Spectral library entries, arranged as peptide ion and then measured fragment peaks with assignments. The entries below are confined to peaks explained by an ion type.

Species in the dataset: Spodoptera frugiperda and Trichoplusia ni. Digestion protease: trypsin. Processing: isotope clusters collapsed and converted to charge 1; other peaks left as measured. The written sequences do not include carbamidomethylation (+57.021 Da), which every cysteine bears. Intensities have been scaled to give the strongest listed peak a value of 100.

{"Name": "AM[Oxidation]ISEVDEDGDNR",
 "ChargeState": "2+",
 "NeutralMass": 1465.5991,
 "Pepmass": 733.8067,
 "x": [155.081, 158.093, 173.129, 175.119, 183.113, 201.123, 217.082, 219.080, 233.132, 245.077, 261.127, 268.166, 272.134, 289.162, 304.169, 312.157, 316.150, 330.163, 332.164, 348.157, 355.197, 386.177, 401.186, 404.190, 419.194, 444.183, 461.210, 484.240, 530.227, 548.241, 559.213, 576.237, 583.305, 687.268, 688.259, 701.810, 705.279, 803.283, 820.306, 919.375, 1030.408, 1048.417, 1117.432, 1135.449, 1230.516, 1248.533],
 "abundance": [12, 2, 1, 10, 2, 6, 4, 100, 7, 2, 3, 4, 9, 68, 3, 4, 2, 2, 11, 2, 3, 1, 3, 1, 4, 3, 42, 1, 2, 2, 2, 12, 1, 3, 2, 1, 28, 2, 30, 30, 6, 20, 6, 60, 5, 40],
 "label": ["b2-CH4SO+", "y1-NH3+", "internal IS-CO", "y1+", "internal IS-H2O", "internal IS", "internal SE", "b2+", "internal M[Oxidation]I-CO", "internal DE", "internal M[Oxidation]I", "b3-CH4SO+", "y2-NH3+", "y2+", "a3+", "internal ISE-H2O", "internal SEV", "internal ISE", "b3+", "internal M[Oxidation]IS", "b4-CH4SO+", "y3-H2O+", "b4-H2O+", "y3+", "b4+", "y4-NH3+", "y4+", "b5-CH4SO+", "b5-H2O+", "b5+", "y5-NH3+", "y5+", "b6-CH4SO+", "y6-H2O+", "y6-NH3+", "prec-CH4SO++", "y6+", "y7-NH3+", "y7+", "y8+", "y9-H2O+", "y9+", "y10-H2O+", "y10+", "y11-H2O+", "y11+"]}
Probability: 99%

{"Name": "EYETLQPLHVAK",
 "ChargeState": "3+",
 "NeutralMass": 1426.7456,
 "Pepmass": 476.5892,
 "x": [110.072, 129.102, 130.086, 136.076, 147.113, 201.123, 218.150, 265.118, 275.102, 293.113, 317.218, 348.204, 404.146, 447.272, 454.278, 505.193, 518.309, 567.361, 664.414, 775.449],
 "abundance": [49, 32, 25, 95, 38, 30, 19, 53, 25, 9, 14, 40, 7, 24, 29, 8, 16, 10, 100, 56],
 "label": ["immonium H", "y1-H2O+", "y1-NH3+", "immonium Y", "y1+", "y2-NH3+", "y2+", "a2+", "b2-H2O+", "b2+", "y3+", "internal PLH", "b3-H2O+", "internal PLHV", "y4+", "b4-H2O+", "internal PLHVA", "y5+", "y6+", "y7-NH3+"]}
Probability: 99%

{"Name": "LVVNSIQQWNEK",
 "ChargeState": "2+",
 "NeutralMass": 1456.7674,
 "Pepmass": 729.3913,
 "x": [129.102, 130.086, 147.113, 159.092, 171.149, 173.129, 185.165, 186.124, 199.144, 201.124, 202.082, 213.160, 214.119, 244.093, 257.125, 258.146, 276.155, 312.228, 373.171, 390.198, 576.277, 686.322, 687.310, 704.335, 814.382, 815.370, 832.393, 945.479, 1032.510, 1129.528, 1146.553, 1245.621],
 "abundance": [13, 6, 13, 5, 5, 4, 100, 3, 4, 5, 7, 74, 14, 4, 8, 7, 7, 5, 7, 18, 24, 4, 11, 13, 6, 16, 16, 9, 14, 6, 14, 11],
 "label": ["y1-H2O+", "y1-NH3+", "y1+", "immonium W", "internal VV-CO", "internal SI-CO", "a2+", "internal VN-CO", "internal VV", "internal SI", "internal NS", "b2+", "internal VN", "internal NE", "internal QQ", "y2-H2O+", "y2+", "b3+", "y3-NH3+", "y3+", "y4+", "y5-H2O+", "y5-NH3+", "y5+", "y6-H2O+", "y6-NH3+", "y6+", "y7+", "y8+", "y9-NH3+", "y9+", "y10+"]}
Probability: 99%

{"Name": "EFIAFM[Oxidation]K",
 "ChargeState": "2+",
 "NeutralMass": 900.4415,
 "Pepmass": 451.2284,
 "x": [120.081, 129.102, 130.086, 147.113, 230.150, 249.123, 259.108, 276.137, 277.117, 294.148, 332.196, 372.189, 377.218, 441.217, 448.255, 512.253, 561.339, 625.336],
 "abundance": [100, 45, 13, 29, 44, 77, 17, 11, 18, 63, 11, 12, 39, 40, 93, 67, 34, 13],
 "label": ["immonium F", "y1-H2O+", "y1-NH3+", "y1+", "y2-CH4SO+", "a2+", "b2-H2O+", "y2-H2O+", "b2+", "y2+", "internal FIA", "b3-H2O+", "y3-CH4SO+", "y3+", "y4-CH4SO+", "y4+", "y5-CH4SO+", "y5+"]}
Probability: 99%